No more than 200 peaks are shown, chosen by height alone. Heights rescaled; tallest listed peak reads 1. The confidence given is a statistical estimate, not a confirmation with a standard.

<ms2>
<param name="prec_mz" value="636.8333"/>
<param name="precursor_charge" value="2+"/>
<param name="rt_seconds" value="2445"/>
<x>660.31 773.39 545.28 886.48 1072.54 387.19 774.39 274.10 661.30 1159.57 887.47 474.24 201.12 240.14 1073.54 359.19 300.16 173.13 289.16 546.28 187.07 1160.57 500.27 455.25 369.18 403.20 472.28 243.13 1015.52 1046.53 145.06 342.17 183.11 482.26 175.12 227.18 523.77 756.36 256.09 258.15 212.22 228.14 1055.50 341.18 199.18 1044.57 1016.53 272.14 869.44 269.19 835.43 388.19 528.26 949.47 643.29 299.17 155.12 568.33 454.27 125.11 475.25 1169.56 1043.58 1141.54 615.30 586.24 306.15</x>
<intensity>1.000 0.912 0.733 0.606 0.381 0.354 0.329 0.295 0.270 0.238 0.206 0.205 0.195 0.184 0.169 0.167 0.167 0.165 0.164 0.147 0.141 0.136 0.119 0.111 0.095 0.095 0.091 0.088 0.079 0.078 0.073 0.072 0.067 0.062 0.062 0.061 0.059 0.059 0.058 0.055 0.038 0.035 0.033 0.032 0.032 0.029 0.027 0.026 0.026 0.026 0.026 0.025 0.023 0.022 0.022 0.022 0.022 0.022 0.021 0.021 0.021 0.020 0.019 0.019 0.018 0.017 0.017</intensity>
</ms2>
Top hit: LSGELLDAANNR
Match confidence: confident, 99%
Could also be: none in contention
Theoretical neutral mass: 1271.6470 Da; Precursor error: +4.0 ppm; Intensity explained: 87%; Backbone bonds with an ion: 11 of 11; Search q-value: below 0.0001; From protein: Small ribosomal subunit protein uS7 (rpsG, Q57CQ4); Location: 120-131; Measured neutral mass: 1271.652 Da
Annotation:
145.06,internal SG
173.13,a(2)
175.12,y(1)
183.11,b(2)-H2O
187.07,internal GE
199.18,internal LL-CO
201.12,b(2)
227.18,internal LL
240.14,b(3)-H2O
243.13,internal EL
256.09,internal SGE-H2O
258.15,b(3)
272.14,y(2)-NH3
274.10,internal SGE
289.16,y(2)
300.16,internal GEL
359.19,a(4)
369.18,b(4)-H2O
387.19,b(4)
388.19,b(4) 13C
403.20,y(3)
472.28,a(5)
474.24,y(4)
475.25,y(4) 13C
482.26,b(5)-H2O
500.27,b(5)
528.26,y(5)-NH3
545.28,y(5)
643.29,y(6)-NH3
660.31,y(6)
756.36,y(7)-NH3
773.39,y(7)
774.39,y(7) 13C
869.44,y(8)-NH3
886.48,y(8)
887.47,y(8) 13C
1015.52,y(9)
1016.53,y(9) 13C
1072.54,y(10)
1073.54,y(10) 13C
1159.57,y(11)
1160.57,y(11) 13C

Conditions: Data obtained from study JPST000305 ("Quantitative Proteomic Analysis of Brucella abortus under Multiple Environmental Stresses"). The sample originates from Brucella abortus. enzyme=trypsin. Spectrometer: Q Exactive.